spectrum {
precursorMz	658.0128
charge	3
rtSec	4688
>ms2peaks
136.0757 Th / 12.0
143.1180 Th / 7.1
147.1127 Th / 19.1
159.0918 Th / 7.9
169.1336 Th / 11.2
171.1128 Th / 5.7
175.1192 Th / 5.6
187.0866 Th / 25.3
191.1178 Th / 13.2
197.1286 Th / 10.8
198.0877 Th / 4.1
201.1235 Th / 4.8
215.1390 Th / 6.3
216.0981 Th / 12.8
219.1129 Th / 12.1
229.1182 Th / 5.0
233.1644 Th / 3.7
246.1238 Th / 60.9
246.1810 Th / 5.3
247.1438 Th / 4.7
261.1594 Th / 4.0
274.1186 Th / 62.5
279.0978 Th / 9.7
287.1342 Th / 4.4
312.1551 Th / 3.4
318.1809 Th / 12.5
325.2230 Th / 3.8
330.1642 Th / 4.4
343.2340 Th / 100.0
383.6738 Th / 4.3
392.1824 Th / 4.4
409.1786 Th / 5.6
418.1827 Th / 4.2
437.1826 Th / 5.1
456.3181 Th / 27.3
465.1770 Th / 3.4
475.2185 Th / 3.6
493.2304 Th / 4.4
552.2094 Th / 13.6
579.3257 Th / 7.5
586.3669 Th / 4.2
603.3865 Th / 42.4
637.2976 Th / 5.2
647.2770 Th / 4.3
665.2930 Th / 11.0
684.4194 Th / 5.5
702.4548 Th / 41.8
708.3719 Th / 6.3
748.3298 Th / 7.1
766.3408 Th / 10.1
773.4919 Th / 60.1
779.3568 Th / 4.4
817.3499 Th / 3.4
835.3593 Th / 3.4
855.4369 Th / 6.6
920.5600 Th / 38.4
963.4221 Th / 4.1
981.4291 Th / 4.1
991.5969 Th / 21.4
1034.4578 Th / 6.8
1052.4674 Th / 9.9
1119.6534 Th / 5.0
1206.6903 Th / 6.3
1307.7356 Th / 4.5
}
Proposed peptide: SWYDLTSQAFAVFLPVK (0.99)
Modifications: none
Theoretical neutral mass: 1971.0142 Da
Precursor mass error: +1.2 ppm
Share of listed intensity explained: 90%
Bonds covered: 15 of 16
From protein: GMP synthase [glutamine-hydrolyzing] (guaA, Q0KA43)
Location: 453-469
Neutral mass: 1971.017 Da
Interpreted peaks: 136.0757 -> immonium Y; 143.1180 -> internal-AV-CO; 147.1127 -> y1; 159.0918 -> immonium W; 169.1336 -> internal-PV-CO; 171.1128 -> internal-AV; 191.1178 -> internal-AF-CO; 197.1286 -> internal-PV; 198.0877 -> internal-SQ-H2O; 201.1235 -> internal-DL-CO; 215.1390 -> internal-LT; 216.0981 -> internal-SQ; 219.1129 -> internal-AF; 229.1182 -> internal-DL; 233.1644 -> internal-FL-CO; 246.1238 -> a2; 246.1810 -> y2; 247.1438 -> internal-VF; 261.1594 -> internal-FL; 274.1186 -> b2; 279.0978 -> internal-YD; 287.1342 -> internal-SQA; 312.1551 -> internal-DLT-H2O; 318.1809 -> internal-FAV; 325.2230 -> y3-H2O; 330.1642 -> internal-DLT; 343.2340 -> y3; 392.1824 -> internal-YDL; 437.1826 -> b3; 456.3181 -> y4; 465.1770 -> internal-WYD; 493.2304 -> internal-YDLT; 552.2094 -> b4; 603.3865 -> y5; 637.2976 -> a5; 647.2770 -> b5-H2O; 665.2930 -> b5; 702.4548 -> y6; 748.3298 -> b6-H2O; 766.3408 -> b6; 773.4919 -> y7; 835.3593 -> b7-H2O; 920.5600 -> y8; 963.4221 -> b8-H2O; 981.4291 -> b8; 991.5969 -> y9; 1034.4578 -> b9-H2O; 1052.4674 -> b9; 1119.6534 -> y10; 1206.6903 -> y11; 1307.7356 -> y12

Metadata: Sample: Cupriavidus necator H16. Sample conditions: strain: H16 (DSM 428); genome: GCA_000009285.2; material: whole cells; setting: chemostat steady state; medium: minimal medium, ammonium limitation (fructose carbon source); dilution rate: 0.20 per hour. Protein digestion was performed with trypsin. Run on Q Exactive HF, fragmented with HCD.